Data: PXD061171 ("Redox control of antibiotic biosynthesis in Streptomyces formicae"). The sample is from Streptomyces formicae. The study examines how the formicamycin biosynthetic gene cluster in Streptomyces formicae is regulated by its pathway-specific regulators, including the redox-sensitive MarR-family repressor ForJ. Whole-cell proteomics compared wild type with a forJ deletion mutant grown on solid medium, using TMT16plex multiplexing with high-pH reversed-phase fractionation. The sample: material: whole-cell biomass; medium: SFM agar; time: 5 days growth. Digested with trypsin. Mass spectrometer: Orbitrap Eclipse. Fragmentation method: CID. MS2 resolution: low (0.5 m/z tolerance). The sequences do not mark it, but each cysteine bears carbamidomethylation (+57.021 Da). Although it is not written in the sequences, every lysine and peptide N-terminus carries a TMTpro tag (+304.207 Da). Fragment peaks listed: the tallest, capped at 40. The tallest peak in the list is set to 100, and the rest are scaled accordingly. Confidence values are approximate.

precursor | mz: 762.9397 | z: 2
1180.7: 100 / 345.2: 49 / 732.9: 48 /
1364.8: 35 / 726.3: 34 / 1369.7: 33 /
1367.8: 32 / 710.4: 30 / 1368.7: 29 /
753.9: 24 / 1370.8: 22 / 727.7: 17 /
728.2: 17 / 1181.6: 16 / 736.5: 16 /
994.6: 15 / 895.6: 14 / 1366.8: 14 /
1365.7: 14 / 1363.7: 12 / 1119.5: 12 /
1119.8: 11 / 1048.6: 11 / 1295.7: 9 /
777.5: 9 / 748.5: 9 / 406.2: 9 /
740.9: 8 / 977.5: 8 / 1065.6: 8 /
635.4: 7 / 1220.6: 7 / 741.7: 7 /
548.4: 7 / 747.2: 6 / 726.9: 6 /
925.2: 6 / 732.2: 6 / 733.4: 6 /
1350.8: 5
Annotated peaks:
mz,ion
345.2,y(3)
406.2,b(1)
548.4,b(3)
635.4,b(4)
748.5,b(5)
753.9,parent-H2O(2+)
777.5,y(7)
895.6,b(6)
977.5,y(9)
994.6,b(7)
1048.6,y(10)
1065.6,b(8)
1119.8,y(11)
1180.7,b(9)
1181.6,b(9) 13C
1220.6,b(10)-NH3
1350.8,b(11)
Sequences that fit:
1) TAASLFVADGLR: 0.99
Calculated mass: 1523.8632 Da; Backbone bonds with an ion: 10 of 11; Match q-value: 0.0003; Source protein: Transcriptional regulator, TetR family (KY5_3407c, A0A291QAC8); Neutral mass: 1523.865 Da